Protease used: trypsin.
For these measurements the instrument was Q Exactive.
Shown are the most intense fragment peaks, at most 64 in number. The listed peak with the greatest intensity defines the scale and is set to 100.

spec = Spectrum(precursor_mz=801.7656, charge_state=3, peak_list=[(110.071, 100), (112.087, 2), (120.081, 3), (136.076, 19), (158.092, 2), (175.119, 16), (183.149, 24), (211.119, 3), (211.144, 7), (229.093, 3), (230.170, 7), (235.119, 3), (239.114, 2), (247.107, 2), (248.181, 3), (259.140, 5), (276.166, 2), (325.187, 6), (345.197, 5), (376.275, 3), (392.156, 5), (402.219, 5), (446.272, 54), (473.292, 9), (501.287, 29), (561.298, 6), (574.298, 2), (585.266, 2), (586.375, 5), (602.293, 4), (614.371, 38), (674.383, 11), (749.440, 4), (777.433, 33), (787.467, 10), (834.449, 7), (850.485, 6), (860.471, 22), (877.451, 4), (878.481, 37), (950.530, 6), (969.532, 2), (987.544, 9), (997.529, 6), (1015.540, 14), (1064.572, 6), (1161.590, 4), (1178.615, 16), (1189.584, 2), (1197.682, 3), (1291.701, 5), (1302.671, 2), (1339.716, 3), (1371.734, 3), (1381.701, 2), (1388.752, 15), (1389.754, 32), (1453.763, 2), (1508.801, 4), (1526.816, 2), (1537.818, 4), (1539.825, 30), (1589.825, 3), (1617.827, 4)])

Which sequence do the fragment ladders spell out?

Given a precursor m/z of 801.7656 and a charge of 3+, the neutral mass equals 2402.275 Da.

y ladder, starting at 19.018 for water plus a proton, read from the C-terminus:
y1 175.119: +156.101 = R
y2 276.166: +101.047 = T
y4 446.272: +170.106 = tentatively A + V, or G + L/I, order unknown
y5 561.298: +115.026 = perhaps D
y6 674.383: +113.085 = L/I
y7 787.467: +113.084 = L/I
y8 950.530: +163.063 = Y
y9 1064.572: +114.042 = N
y10 1178.615: +114.043 = N
y11 1291.701: +113.086 = L/I
y12 1388.752: +97.051 = P
From the last y ion up to MH+: 1014.53 = an unresolved gap

Take a proton (1.007) as the start and read the b series from the N-terminus:
b1 345.197: +344.190 = D with the terminal +229.16
b2 402.219: +57.022 = G
b3 501.287: +99.068 = V
b4 614.371: +113.084 = L/I
b5 777.433: +163.062 = Y
b6 878.481: +101.048 = T
b7 1015.540: +137.059 = H
b? 1339.716: +324.176 = an unresolved gap
b? 1453.763: +114.047 = N

Together the steps give (+229.16)-DGVLYTHPLNNYLL{115.026}{170.106}TR, with each open stretch written as its mass. Read L as L or I.

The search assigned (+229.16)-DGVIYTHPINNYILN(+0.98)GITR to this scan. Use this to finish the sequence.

Gap 115.026 -> N(+0.98) (115.027)
Gap 170.106 -> GI (170.106)
Peptide mass: 2402.280 Da (calculated).

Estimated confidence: 99%
Marked peaks:
110.071  H immonium
112.087  R-NH3 immonium
136.076  Y immonium
158.092  y1-NH3
175.119  y1
183.149  PI-CO internal
211.119  TH-CO internal
211.144  PI internal
229.093  NN internal
230.170  tag ion
235.119  HP internal
239.114  TH internal
259.140  y2-NH3
276.166  y2
325.187  PIN internal
345.197  b1
392.156  NNY internal
402.219  b2
446.272  y4
473.292  a3
501.287  b3
561.298  y5
586.375  a4
602.293  PINNY internal
614.371  b4
674.383  y6
749.440  a5
777.433  b5
787.467  y7
850.485  a6
860.471  b6-H2O
878.481  b6
950.530  y8
987.544  a7
997.529  b7-H2O
1015.540  b7
1064.572  y9
1161.590  y10-NH3
1178.615  y10
1291.701  y11
1339.716  b10
1371.734  y12-NH3
1388.752  y12
1453.763  b11